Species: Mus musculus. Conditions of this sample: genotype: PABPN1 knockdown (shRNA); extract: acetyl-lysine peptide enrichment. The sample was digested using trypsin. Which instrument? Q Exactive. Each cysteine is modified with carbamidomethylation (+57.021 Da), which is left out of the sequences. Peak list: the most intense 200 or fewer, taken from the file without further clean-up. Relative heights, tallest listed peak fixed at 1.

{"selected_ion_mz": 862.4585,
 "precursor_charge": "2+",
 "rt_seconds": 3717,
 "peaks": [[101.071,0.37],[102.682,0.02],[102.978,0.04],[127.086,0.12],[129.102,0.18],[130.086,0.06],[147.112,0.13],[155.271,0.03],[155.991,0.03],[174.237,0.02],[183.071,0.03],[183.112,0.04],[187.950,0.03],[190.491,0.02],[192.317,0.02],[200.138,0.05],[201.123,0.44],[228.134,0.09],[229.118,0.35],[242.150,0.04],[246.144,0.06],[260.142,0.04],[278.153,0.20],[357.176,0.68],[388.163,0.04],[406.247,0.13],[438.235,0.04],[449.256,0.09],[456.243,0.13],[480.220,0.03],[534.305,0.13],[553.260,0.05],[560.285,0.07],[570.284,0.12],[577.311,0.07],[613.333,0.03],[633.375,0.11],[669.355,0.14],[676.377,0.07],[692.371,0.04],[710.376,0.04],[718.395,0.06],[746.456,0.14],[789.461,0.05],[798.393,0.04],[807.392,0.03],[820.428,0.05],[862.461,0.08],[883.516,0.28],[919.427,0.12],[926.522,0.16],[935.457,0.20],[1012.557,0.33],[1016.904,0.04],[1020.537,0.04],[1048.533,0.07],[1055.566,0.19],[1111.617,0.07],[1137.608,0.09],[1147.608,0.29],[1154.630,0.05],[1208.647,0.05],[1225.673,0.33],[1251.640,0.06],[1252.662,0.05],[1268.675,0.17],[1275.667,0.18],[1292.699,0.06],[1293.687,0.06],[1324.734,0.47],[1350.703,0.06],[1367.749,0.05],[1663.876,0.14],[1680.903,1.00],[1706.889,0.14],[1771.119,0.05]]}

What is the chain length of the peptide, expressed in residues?
14 residues long.

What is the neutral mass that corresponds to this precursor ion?
Neutral mass = 2 × (m/z − 1.00728) = 1722.902 Da.

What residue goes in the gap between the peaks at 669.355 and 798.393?
Subtraction gives 129.038, which matches the residue mass of glutamate (E) (129.043).

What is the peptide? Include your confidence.
- DLQVNVEHLVQK(carb)MK (confidence 90%)

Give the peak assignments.
357.176: b3 | 201.123: a2 | 101.071: immonium Q | 229.118: b2 | 1147.608: b10 | 935.457: b8 | 278.153: y2 | 1055.566: y8 | 1275.667: b11 | 129.102: y1-18 | 1268.675: y10 | 926.522: y7 | 669.355: b6 | 456.243: b4 | 147.112: y1 | 570.284: b5 | 228.134: internal-QV | 449.256: y3 | 1137.608: y9-17 | 862.461: precursor^2 | 560.285: y4-17 | 676.377: y5 | 1048.533: b9 | 577.311: y4 | 1350.703: y11-17 | 1251.640: y10-17 | 130.086: y1-17 | 1154.630: y9 | 553.260: b5-17 | 1367.749: y11 | 200.138: internal-QV-28 | 789.461: y6 | 260.142: y2-18 | 242.150: internal-LQ | 438.235: b4-18 | 798.393: b7 | 480.220: internal-NVEH

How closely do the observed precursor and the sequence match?
Theory gives m/z 862.4616; the error is then -3.6 ppm.